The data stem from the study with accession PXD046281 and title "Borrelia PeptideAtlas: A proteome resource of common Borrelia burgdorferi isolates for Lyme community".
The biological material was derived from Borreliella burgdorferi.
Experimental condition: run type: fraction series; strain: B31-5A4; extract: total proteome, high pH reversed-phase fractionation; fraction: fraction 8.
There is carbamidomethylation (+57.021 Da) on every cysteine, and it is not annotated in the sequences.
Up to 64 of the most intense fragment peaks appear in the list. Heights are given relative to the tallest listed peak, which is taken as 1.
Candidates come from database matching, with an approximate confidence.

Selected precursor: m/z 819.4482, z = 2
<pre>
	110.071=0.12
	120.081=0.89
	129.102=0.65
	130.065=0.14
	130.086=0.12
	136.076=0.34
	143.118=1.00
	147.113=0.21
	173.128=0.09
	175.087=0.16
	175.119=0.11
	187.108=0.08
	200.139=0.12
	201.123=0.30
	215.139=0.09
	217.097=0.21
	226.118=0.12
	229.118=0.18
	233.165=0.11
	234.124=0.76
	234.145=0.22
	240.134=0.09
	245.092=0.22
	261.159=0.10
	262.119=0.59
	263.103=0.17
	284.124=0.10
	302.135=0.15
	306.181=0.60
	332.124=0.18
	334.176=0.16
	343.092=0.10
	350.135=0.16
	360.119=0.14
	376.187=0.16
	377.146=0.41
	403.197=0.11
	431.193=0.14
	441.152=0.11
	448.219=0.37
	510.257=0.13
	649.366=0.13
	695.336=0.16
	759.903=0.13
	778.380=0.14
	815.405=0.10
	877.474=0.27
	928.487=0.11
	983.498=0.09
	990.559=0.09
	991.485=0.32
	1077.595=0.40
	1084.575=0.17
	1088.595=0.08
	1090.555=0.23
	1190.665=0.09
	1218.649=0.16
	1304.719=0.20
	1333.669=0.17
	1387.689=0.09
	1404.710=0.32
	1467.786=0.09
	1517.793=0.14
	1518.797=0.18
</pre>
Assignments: y1 = 147.113 | y5 = 649.366 | y7 = 877.474 | y8 = 990.559 | y9 = 1077.595 | y10 = 1190.665 | y11 = 1304.719 | y12 = 1467.786 | b2 = 334.176 | b3 = 448.219 | y1-H2O = 129.102 | y1-NH3 = 130.086 | b3-NH3 = 431.193 | a1 = 143.118 | a2 = 306.181 | immonium F = 120.081 | immonium Y = 136.076
Putative IDs: {"[+42.0106]-KYNISIVENQFIK": "strong, 95%"}
Mods: acetylation on the N-terminus | Chemical formula: C76H120N18O22 | Theoretical neutral mass: 1636.8825 Da | Mass error: -0.4 ppm | Matched intensity: 41% | Cleavages seen: 8 of 12 | Residues whose order the peaks leave open: V7-E8, N9-I12